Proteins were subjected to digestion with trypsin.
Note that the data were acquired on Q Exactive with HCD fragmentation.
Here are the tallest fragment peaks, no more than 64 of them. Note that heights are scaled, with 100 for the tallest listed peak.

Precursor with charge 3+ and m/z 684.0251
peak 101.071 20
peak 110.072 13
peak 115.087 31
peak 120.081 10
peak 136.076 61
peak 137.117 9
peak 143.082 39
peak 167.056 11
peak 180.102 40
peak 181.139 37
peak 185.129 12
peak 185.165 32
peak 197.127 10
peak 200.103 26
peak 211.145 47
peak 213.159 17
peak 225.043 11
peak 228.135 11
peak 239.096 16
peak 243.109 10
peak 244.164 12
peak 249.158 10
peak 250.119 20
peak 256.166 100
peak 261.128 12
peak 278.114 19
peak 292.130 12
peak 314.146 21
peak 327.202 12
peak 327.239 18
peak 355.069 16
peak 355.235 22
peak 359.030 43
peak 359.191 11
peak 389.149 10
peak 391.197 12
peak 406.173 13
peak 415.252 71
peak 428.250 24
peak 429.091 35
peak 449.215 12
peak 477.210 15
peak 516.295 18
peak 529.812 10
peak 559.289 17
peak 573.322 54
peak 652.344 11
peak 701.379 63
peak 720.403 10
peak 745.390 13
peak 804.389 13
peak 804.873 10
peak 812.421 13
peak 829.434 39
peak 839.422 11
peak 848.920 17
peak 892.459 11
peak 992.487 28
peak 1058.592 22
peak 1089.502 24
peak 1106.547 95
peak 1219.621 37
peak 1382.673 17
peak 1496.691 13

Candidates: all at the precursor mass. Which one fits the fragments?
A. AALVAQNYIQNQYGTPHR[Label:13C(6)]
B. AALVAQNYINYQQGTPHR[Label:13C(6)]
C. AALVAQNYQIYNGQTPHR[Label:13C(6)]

B, which is AALVAQNYINYQQGTPHR[Label:13C(6)]. Count the b and y ions that match: 10 for A, 13 for B and 9 for C.

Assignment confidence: confident
Fragment ions: 101.07 is imm. Q, 110.07 is imm. H, 115.09 is a(2), 136.08 is imm. Y, 143.08 is b(2), 181.14 is y(1), 185.13 is int AL, 185.17 is int LV-CO, 200.10 is int AQ, 213.16 is int LV, 228.14 is int IN, 243.11 is int QN, 250.12 is int NY-CO, 256.17 is b(3), 278.11 is int NY, 292.13 is int YQ, 314.15 is int AQN, 327.24 is a(4), 355.24 is b(4), 391.20 is int NYI, 406.17 is int QNY, 415.25 is y(3), 477.21 is int AQNY, 516.30 is y(4), 573.32 is y(5), 701.38 is y(6), 804.39 is y(13)-NH3++, 812.42 is y(7)-NH3, 829.43 is y(7), 839.42 is y(14)-H2O++, 992.49 is y(8), 1089.50 is y(9)-NH3, 1106.55 is y(9), 1219.62 is y(10), 1382.67 is y(11)